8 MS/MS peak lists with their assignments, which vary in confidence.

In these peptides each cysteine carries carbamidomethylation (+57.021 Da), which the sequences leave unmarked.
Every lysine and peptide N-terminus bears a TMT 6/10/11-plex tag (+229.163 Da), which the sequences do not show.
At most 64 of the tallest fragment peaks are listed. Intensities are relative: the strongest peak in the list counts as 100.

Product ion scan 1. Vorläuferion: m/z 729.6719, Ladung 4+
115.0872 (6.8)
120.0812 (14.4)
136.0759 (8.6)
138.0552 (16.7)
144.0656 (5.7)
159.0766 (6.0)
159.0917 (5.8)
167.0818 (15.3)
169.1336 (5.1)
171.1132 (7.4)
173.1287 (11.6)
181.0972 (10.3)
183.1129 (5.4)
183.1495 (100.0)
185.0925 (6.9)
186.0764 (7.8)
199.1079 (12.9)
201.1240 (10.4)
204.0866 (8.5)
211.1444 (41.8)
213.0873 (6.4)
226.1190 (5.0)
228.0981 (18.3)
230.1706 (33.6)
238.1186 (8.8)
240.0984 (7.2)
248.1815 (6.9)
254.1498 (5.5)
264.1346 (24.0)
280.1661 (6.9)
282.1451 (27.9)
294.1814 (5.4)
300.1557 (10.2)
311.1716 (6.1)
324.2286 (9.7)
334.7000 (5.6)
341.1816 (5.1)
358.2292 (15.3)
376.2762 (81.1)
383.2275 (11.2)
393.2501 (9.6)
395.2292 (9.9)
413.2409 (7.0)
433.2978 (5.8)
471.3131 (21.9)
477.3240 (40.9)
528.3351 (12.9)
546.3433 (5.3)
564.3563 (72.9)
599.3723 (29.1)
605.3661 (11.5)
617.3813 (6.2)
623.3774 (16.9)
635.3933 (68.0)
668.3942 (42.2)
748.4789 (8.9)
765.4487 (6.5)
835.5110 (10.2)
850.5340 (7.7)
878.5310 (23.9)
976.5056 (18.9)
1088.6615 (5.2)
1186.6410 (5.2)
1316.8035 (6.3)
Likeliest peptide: QLQS(+79.97)PLPLPTTLPLLSASIASTK as its M+1 isotope [secure, 99%]
Monoisotopic mass: 2913.6598 Da
Backbone bonds with an ion: 12 of 22
Precursor neutral mass: 2914.658 Da (M+1 peak)
Order not fixed by the main ion series: S4-L6, P7-L8, P9-L12, P13-A17
Peak assignments: 183.1495: internal-PL-CO | 376.2762: y1 | 564.3563: y3 | 635.3933: y4 | 668.3942: b4-H3PO4 | 211.1444: internal-PL | 477.3240: y2 | 230.1706: cleaved tag | 599.3723: b3 | 282.1451: internal-PTT-H2O | 878.5310: b6-H3PO4 | 471.3131: b2 | 976.5056: b6 | 623.3774: internal-PLPTTL | 358.2292: b1 | 199.1079: internal-PT | 173.1287: internal-LS-CO | 201.1240: internal-LS | 181.0972: internal-PT-H2O | 300.1557: internal-PTT | 835.5110: y6 | 324.2286: internal-LPL | 748.4789: y5 | 171.1132: internal-PT-CO | 413.2409: internal-LPTT | 765.4487: b5-H3PO4 | 1316.8035: y11 | 617.3813: y4-H2O | 159.0766: internal-SA | 183.1129: internal-LS-H2O | 546.3433: y3-H2O | 1186.6410: b8 | 1088.6615: b8-H3PO4

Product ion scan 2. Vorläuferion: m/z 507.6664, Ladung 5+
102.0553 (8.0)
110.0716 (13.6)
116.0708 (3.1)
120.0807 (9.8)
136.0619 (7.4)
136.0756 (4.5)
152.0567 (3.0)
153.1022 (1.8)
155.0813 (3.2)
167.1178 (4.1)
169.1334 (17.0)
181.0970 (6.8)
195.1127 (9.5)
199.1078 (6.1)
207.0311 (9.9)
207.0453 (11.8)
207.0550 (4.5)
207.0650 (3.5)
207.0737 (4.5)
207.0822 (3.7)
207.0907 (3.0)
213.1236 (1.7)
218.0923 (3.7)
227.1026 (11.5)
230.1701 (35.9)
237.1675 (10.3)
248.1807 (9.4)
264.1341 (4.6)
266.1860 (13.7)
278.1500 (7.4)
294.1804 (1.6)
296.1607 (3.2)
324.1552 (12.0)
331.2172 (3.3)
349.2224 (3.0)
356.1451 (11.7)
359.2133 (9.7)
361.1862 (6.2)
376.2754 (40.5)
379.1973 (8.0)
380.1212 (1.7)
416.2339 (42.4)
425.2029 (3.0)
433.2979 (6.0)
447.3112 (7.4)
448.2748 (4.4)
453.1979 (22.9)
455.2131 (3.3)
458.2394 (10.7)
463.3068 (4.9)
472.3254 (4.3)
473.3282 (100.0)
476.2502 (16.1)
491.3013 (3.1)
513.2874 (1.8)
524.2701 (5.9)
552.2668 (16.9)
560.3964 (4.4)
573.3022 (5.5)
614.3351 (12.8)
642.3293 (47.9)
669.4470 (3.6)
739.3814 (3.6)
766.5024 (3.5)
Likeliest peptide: no confident match
Precursor neutral mass: 2533.296 Da

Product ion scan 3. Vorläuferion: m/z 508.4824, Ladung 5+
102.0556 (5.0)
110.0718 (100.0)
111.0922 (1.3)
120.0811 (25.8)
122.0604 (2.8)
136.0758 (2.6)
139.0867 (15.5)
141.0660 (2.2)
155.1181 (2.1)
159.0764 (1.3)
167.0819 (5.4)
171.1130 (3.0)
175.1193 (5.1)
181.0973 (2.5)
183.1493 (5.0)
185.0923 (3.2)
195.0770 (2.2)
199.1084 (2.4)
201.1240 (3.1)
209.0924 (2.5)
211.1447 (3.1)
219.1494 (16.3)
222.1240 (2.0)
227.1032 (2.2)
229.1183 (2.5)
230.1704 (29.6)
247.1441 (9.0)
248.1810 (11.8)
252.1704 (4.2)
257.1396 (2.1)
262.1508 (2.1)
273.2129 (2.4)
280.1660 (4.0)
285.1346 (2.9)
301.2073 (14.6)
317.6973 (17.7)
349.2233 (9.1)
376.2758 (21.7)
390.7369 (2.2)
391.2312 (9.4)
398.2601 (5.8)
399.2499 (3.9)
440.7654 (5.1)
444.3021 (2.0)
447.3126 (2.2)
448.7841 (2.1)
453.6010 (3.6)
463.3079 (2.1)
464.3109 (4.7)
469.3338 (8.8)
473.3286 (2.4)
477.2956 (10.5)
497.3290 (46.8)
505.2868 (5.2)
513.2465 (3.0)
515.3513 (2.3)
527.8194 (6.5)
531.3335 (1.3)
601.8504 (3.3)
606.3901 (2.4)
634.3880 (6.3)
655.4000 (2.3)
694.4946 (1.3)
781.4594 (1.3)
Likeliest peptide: no peptide assigned
Precursor neutral mass: 2537.376 Da

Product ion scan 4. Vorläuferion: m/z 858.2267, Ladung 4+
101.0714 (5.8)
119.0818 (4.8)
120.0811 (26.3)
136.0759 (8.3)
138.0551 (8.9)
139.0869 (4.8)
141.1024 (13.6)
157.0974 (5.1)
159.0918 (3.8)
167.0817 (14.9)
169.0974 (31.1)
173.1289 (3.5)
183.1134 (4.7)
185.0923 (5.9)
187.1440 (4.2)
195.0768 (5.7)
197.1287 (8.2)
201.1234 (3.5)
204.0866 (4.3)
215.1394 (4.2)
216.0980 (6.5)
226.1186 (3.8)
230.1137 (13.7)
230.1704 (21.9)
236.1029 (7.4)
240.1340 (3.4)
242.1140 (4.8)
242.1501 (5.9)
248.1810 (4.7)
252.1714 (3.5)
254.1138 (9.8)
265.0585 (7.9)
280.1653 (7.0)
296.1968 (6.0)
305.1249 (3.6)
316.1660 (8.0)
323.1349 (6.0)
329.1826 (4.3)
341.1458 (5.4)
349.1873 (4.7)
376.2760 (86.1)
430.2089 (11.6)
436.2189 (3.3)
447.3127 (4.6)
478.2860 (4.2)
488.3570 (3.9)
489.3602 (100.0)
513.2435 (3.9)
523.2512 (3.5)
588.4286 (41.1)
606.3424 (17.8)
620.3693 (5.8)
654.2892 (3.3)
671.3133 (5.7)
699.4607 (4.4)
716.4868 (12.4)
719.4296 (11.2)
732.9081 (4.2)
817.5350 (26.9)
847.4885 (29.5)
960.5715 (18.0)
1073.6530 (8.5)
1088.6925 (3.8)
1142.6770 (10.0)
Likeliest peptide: no peptide assigned
Precursor neutral mass: 3428.878 Da

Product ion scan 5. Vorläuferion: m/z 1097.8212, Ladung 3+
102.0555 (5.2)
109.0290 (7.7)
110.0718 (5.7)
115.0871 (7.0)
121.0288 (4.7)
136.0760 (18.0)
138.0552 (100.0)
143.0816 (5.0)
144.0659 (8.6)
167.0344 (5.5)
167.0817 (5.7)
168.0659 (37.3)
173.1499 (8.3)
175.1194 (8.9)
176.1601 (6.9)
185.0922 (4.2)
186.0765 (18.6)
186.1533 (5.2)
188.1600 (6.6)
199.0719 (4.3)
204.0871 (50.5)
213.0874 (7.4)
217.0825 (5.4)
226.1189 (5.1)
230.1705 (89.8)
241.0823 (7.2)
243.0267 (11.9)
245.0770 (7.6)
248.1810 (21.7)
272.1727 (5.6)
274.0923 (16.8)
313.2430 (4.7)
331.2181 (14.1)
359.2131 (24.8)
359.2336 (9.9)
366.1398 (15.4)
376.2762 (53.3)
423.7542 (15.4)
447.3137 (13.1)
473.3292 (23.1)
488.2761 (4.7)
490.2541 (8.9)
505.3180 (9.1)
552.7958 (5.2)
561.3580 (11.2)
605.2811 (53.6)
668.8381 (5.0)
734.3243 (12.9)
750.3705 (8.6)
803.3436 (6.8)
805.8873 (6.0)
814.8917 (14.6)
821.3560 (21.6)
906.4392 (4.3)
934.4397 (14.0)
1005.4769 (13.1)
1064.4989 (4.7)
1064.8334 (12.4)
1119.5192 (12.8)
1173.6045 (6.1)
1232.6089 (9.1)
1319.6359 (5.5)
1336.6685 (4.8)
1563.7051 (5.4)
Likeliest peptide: no reliable match
Precursor neutral mass: 3290.442 Da

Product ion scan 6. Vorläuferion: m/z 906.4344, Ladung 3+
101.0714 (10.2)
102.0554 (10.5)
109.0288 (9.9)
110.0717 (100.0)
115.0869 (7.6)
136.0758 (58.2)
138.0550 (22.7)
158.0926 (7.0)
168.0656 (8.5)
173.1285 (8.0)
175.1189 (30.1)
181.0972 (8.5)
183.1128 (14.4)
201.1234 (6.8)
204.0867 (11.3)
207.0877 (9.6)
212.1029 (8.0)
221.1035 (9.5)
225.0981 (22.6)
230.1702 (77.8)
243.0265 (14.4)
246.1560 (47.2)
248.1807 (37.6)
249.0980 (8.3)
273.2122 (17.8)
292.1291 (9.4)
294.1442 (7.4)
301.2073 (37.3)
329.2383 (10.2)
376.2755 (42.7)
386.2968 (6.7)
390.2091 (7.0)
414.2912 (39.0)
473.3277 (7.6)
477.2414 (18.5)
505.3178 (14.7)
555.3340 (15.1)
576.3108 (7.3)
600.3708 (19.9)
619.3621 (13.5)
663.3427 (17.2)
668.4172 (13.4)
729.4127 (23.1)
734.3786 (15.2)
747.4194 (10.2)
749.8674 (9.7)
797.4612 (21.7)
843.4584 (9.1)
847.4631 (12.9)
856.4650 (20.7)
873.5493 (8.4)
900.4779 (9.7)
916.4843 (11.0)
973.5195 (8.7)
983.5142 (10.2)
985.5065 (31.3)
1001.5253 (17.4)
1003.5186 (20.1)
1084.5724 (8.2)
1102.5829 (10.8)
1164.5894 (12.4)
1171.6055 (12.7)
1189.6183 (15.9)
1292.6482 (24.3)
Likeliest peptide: no reliable match
Precursor neutral mass: 2716.281 Da

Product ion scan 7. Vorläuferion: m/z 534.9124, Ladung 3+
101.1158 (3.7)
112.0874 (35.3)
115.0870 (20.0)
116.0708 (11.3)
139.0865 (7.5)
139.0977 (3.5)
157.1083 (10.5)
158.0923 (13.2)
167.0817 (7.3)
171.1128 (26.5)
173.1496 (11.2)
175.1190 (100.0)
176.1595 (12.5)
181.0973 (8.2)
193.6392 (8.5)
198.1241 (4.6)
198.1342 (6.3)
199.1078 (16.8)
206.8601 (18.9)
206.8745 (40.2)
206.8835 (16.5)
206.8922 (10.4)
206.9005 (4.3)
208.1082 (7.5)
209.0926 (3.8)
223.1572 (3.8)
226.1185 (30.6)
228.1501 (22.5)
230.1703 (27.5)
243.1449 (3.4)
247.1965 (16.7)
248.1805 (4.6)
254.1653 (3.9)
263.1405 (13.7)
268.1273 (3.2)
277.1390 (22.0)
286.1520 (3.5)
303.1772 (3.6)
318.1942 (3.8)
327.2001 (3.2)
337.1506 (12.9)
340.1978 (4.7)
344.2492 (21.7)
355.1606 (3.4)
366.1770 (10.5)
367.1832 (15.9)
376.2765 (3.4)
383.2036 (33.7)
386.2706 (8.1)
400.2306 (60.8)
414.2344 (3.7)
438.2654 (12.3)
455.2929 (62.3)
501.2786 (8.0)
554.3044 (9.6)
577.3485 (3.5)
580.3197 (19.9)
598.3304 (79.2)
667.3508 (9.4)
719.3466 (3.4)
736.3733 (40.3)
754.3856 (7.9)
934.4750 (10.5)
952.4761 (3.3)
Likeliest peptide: RS(+79.97)PTSS(+79.97)PTPQR [probable, 90%]; RS(+79.97)PTS(+79.97)SPTPQR [outside chance, 5%]
Positional isomers that this scan does not fully resolve.
Monoisotopic mass: 1601.7167 Da
Backbone bonds with an ion: 7 of 10
Precursor neutral mass: 1601.715 Da
Order not fixed by the main ion series: P3-S6
Peak assignments (top candidate): 175.1190: y1 | 598.3304: y5 | 455.2929: b2-H3PO4 | 400.2306: y3 | 112.0874: immonium R-NH3 | 383.2036: y3-NH3 | 226.1185: internal-PQ | 230.1703: cleaved tag | 171.1128: internal-PT-CO | 228.1501: b2-H3PO4²⁺ | 277.1390: b2²⁺ | 580.3197: y5-H2O | 199.1078: internal-PT | 367.1832: b4-H2O²⁺ | 158.0923: y1-NH3 | 157.1083: y1-H2O | 667.3508: y6-H3PO4 | 193.6392: b1²⁺ | 181.0973: internal-PT-H2O | 386.2706: b1 | 501.2786: y4 | 754.3856: y7-H3PO4 | 198.1241: internal-PQ-CO | 303.1772: y2 | 286.1520: y2-NH3 | 952.4761: y9-H3PO4 | 327.2001: b4-H3PO4²⁺

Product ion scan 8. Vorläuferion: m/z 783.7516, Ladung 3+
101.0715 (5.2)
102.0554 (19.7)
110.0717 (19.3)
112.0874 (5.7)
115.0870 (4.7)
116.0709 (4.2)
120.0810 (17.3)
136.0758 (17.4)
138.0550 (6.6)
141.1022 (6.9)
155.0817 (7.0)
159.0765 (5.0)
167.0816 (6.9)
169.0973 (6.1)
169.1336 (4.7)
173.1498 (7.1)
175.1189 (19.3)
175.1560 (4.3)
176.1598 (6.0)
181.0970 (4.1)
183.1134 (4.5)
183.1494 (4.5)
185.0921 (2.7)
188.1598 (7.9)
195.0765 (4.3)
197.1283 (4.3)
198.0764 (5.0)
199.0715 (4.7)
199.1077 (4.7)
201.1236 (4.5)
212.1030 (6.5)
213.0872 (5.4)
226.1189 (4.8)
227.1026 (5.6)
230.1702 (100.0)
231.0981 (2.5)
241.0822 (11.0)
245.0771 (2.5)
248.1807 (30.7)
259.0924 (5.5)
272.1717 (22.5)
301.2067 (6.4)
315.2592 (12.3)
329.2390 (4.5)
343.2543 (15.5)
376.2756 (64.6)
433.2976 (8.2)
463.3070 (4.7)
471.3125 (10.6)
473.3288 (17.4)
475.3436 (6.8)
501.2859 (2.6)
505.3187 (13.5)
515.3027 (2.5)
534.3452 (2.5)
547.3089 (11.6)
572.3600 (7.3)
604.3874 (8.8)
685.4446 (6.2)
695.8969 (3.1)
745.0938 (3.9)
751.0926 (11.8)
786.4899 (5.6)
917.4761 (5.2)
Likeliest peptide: IQTLTSSVRES(+79.97)SFVEK [outside chance, 30%]; IQTLTSSVRESS(+79.97)FVEK [outside chance, 30%]; IQTLTS(+79.97)SVRESSFVEK [outside chance, 25%]; IQTLTSS(+79.97)VRESSFVEK [outside chance, 15%]
Positional isomers that this scan does not fully resolve.
Precursor neutral mass: 2348.233 Da
Peak assignments (top candidate): 230.1702: cleaved tag | 376.2756: y1 | 102.0554: immonium E | 120.0810: immonium F | 343.2543: b1 | 505.3187: y2 | 315.2592: a1 | 751.0926: parent-H3PO4³⁺ | 471.3125: b2 | 604.3874: y3 | 572.3600: b3 | 685.4446: b4 | 112.0874: immonium R-NH3 | 786.4899: b5 | 101.0715: immonium Q

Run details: The sample material stems from Homo sapiens. Mass spectrometer used: Q Exactive.